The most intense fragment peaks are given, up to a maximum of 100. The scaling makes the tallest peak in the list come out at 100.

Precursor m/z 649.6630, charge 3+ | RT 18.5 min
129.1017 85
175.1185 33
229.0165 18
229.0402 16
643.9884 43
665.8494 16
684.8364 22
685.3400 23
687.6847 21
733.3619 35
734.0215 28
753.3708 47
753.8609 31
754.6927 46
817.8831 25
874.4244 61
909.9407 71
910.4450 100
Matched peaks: [(175.1185, "y1"), (643.9884, "p-17^3+"), (684.8364, "y11^2+"), (685.3400, "y11^2+ isotope"), (753.3708, "y12^2+"), (817.8831, "y13^2+"), (874.4244, "y14^2+"), (909.9407, "y15^2+"), (910.4450, "y15^2+ isotope")]
Candidates, best first:
* KALEHHRSEIQAEQDR | good
Chemical formula: C80H131N29O28
Monoisotopic mass: 1945.9718 Da
Matched intensity: 59%
Bond coverage: 6 of 15
Organism: Homo sapiens

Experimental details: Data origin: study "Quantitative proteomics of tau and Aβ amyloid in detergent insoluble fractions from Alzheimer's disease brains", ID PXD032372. The sample material stems from Homo sapiens. Sample conditions: material: frontal cortex; clinical group: Alzheimer's disease. Proteolytic enzyme: Lys-N. Note that the data were acquired on Orbitrap Eclipse with HCD fragmentation.